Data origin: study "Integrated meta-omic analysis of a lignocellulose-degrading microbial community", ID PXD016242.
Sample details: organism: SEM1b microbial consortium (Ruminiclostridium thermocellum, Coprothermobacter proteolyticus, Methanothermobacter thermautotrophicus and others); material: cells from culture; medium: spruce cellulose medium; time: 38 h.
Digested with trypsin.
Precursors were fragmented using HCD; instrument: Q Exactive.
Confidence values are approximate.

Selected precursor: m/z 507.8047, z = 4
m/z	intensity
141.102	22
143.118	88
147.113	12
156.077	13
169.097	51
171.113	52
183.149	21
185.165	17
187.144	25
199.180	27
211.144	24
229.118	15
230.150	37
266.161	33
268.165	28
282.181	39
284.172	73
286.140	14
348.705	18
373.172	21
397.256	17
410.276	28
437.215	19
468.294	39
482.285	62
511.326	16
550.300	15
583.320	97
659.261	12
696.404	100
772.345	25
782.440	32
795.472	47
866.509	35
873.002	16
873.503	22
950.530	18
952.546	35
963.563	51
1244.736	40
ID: LGIGDVTKPLAPAVIDALHK
Estimated confidence: firm
Modifications: none; Calculated monoisotopic mass: 2027.1779 Da; Error: +5.8 ppm; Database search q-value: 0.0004; Neutral mass: 2027.190 Da; Order not shown by the fragments: L1-G2, I3-K8, P9-A11
Marked peaks:
141.102	22	internal-AP-CO
143.118	88	a2
147.113	12	y1
156.077	13	?
169.097	51	internal-AP
171.113	52	b2
183.149	21	internal-PL-CO
185.165	17	?
187.144	25	?
199.180	27	?
211.144	24	internal-PL
229.118	15	internal-ID
230.150	37	internal-TK
266.161	33	y2-H2O
268.165	28	internal-PAV
282.181	39	internal-PLA
284.172	73	y2
286.140	14	internal-IGD
348.705	18	y6++
373.172	21	internal-GDVT
397.256	17	y3
410.276	28	internal-KPLA
437.215	19	internal-DALH
468.294	39	y4
482.285	62	y9++
511.326	16	?
550.300	15	?
583.320	97	y5
659.261	12	?
696.404	100	y6
772.345	25	?
782.440	32	?
795.472	47	y7
866.509	35	y8
873.002	16	?
873.503	22	?
950.530	18	?
952.546	35	?
963.563	51	y9
1244.736	40	y12